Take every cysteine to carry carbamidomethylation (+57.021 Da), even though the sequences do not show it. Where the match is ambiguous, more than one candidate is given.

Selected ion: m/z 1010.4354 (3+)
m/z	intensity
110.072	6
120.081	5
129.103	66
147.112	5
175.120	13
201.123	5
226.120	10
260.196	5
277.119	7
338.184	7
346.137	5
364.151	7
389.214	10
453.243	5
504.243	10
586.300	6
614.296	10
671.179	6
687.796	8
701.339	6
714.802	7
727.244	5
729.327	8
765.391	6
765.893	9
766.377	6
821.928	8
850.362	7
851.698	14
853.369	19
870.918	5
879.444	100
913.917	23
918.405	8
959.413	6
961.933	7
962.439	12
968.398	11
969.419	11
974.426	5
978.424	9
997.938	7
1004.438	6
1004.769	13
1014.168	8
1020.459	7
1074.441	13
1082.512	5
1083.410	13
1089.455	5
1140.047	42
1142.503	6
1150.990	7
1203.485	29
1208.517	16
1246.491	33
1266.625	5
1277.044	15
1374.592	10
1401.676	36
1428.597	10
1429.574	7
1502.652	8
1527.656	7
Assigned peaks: 175.120 y1+ +R, 389.214 y3+ +VD, 504.243 y4+ +D, 853.369 y7+ +SFD, 968.398 y8+ +D, 1246.491 y10+ +YD, 1374.592 y11+ +K, 687.796 y11++, 1502.652 y12+ +Q, 913.917 y15++ +PQV, 1150.990 y19++, 1208.517 y20++ +D, 1277.044 y21++ +H, 918.405 y23+++ +SL, 277.119 b2+ +FE, 364.151 b3+ +S, 614.296 b5+ +LH, 729.327 b6+ +D, 959.413 b8+ +TE, 1074.441 b9+ +D, 1203.485 b10+ +E, 1428.597 b12+ +PQ, 714.802 b12++, 1527.656 b13+ +V, 346.137 b3-H2O+, 586.300 a5+, 1004.438 precursor-H2O+++, 1004.769 precursor-NH3+++, 201.123 internal-SL, 226.120 internal-PQ, 338.184 internal-SLH, 110.072 Imm-H, 120.081 Imm-F
Best hit: FESLHDTEDEPQVQKYDDSFDDVDR
Assignment confidence: 0.99
Modifications: none | Chemical formula: C129H185N33O52 | Calculated mass: 3028.2846 Da | Error: -0.1 ppm | Matched intensity: 45% | Cleavages seen: 17 of 24 | Taxon: Homo sapiens | Precursor neutral mass: 3028.284 Da

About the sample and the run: Sample origin: Homo sapiens. Dissociation method: HCD.